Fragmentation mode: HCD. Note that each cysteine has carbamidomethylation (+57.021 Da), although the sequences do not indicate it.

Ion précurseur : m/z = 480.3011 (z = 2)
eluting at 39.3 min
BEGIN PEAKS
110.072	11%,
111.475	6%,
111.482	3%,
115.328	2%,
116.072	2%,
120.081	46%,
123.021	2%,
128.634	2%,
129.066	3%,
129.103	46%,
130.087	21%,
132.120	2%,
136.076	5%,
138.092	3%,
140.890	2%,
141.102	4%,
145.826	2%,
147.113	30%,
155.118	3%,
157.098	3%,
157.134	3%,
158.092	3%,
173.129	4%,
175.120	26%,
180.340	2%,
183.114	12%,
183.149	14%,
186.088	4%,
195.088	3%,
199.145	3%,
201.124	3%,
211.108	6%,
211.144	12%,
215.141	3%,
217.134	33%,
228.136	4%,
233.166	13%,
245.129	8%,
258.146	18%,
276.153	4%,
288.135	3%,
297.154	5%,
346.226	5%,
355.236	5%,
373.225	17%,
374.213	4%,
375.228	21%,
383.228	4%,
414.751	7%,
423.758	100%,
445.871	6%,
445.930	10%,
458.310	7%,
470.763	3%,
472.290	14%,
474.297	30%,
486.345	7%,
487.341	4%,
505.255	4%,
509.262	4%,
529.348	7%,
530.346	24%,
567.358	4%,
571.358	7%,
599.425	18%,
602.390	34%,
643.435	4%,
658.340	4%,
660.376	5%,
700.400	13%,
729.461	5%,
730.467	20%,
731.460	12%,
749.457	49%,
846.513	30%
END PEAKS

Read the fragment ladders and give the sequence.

Taking the precursor at m/z 480.3011 with its charge of 2+, we get a neutral mass of 958.588 Da.

The y series is read from the C-terminus and starts from water plus a proton (19.018):
y1 147.113: +128.095 = K
y2 276.153: +129.040 = E
y3 375.228: +99.075 = V
y4 474.297: +99.069 = V
y5 602.390: +128.093 = K
y6 749.457: +147.067 = F
y7 846.513: +97.056 = P
Delta mass, final y ion to intact peptide (MH+): 113.08 = L/I

This spectrum was matched to LPFKVVEK, which has a computed mass of 958.585 Da. Note that the steps do not separate L from I.

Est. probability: 0.99
Ion assignments: 120.08 [Imm-F]; 129.10 [y1-18]; 130.09 [y1-17]; 147.11 [y1]; 183.15 [a2]; 199.15 [internal VV]; 211.14 [b2]; 217.13 [internal PF-28]; 245.13 [internal PF]; 258.15 [y2-18]; 276.15 [y2]; 373.23 [internal PFK]; 375.23 [y3]; 414.75 [y7-18(2+)]; 423.76 [y7(2+)]; 472.29 [internal PFKV]; 474.30 [y4]; 567.36 [b5-18]; 571.36 [internal PFKVV]; 602.39 [y5]; 700.40 [internal PFKVVE]; 731.46 [y6-18]; 749.46 [y6]; 846.51 [y7]